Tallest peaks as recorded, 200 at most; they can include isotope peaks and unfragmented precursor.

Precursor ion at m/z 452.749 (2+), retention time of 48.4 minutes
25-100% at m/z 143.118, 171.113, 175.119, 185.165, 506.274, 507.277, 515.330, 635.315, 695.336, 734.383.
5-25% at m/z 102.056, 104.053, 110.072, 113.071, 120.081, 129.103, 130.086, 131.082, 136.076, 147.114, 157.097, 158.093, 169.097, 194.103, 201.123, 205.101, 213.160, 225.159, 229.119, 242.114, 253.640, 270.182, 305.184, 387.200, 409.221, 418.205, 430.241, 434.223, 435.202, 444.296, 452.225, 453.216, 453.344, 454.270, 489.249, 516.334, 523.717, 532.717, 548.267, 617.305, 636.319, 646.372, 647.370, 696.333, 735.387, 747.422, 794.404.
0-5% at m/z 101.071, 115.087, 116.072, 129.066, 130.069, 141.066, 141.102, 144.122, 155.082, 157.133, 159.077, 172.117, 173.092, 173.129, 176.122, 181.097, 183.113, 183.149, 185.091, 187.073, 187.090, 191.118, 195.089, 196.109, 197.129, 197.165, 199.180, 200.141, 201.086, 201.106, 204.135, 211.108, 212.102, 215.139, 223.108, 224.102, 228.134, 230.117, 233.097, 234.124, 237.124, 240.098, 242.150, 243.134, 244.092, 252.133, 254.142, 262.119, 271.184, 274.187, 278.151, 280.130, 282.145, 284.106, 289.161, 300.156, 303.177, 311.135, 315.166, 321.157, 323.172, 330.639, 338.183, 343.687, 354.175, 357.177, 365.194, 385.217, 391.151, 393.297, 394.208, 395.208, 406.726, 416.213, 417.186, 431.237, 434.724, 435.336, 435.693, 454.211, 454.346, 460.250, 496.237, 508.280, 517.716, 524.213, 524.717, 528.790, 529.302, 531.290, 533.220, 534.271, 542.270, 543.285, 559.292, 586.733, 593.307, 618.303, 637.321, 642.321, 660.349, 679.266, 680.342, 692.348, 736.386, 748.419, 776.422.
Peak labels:
175.119  y1 +R
338.183  y2 +Y
409.221  y3 +A
506.274  y4 +P
253.640  y4 2+
635.315  y5 +E
734.383  y6 +V
171.113  b2 +GL
270.182  b3 +V
158.093  y1-NH3
321.157  y2-NH3
489.249  y4-NH3
617.305  y5-H2O
143.118  a2
102.056  immonium E
136.076  immonium Y
144.122  a2 13C
172.117  b2 13C
176.122  y1 13C
254.142  y4 2+ 13C
271.184  b3 13C
507.277  y4 13C
508.280  y4 13C2
618.303  y5-H2O 13C
636.319  y5 13C
637.321  y5 13C2
735.387  y6 13C
736.386  y6 13C2
Sequences that fit:
  GLVEPAYR, probability 99%
Mods: none | Calculated mass: 903.4814 Da | Matched intensity: 39% | Bonds covered: 6 of 7 | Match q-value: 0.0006 | Measured neutral mass: 903.483 Da | Residues whose order the peaks leave open: G1-L2
Probably mixed in: HGLGMSDQIENR, 3+, precursor 452.88. Ions: b2 195.089, y2 289.161, b4 365.194, y3 418.205, b5 496.237, y4 531.290

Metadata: Digested with trypsin. Instrument and fragmentation method: Q Exactive HF, HCD.